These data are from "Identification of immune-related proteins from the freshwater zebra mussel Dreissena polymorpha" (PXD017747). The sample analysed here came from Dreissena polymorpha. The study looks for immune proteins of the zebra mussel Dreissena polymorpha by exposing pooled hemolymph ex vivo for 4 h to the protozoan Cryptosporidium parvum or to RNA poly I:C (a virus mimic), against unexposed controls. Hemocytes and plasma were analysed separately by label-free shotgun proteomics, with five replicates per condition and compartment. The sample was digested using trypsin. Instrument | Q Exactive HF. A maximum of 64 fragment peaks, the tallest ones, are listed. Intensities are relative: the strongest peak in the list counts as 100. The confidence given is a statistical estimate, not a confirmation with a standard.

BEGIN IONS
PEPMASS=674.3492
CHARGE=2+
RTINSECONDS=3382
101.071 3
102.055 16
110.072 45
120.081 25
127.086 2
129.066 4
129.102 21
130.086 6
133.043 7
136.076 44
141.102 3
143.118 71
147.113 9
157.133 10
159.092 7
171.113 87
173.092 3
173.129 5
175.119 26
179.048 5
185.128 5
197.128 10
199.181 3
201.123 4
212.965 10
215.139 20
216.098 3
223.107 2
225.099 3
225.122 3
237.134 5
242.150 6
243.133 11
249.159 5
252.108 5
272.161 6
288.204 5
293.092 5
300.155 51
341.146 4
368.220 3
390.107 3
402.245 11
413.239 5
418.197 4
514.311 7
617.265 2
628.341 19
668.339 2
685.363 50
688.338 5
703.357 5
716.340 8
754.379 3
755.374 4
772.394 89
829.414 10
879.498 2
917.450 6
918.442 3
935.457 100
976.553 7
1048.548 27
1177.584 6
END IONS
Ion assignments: [(935.457, "y8"), (772.394, "y7"), (171.113, "b2"), (143.118, "a2"), (300.155, "b3"), (685.363, "y6"), (136.076, "immonium Y"), (1048.548, "y9"), (175.119, "y1"), (215.139, "internal-LE-CO"), (628.341, "y5"), (102.055, "immonium E"), (402.245, "y3"), (243.133, "internal-LE"), (1177.584, "y10"), (272.161, "a3"), (917.450, "y8-H2O"), (288.204, "y2"), (413.239, "b4"), (341.146, "internal-PEN"), (755.374, "y7-NH3"), (754.379, "y7-H2O"), (225.122, "internal-LE-H2O"), (668.339, "y6-NH3")]
Shortlist:
#1 GLEIYSGPENIR | 0.99
Elemental formula: C59H94N16O20
Calculated monoisotopic mass: 1346.6830 Da
Mass error: +0.6 ppm
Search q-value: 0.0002
Neutral mass: 1346.684 Da
Order not shown by the fragments: G1-L2, P8-E9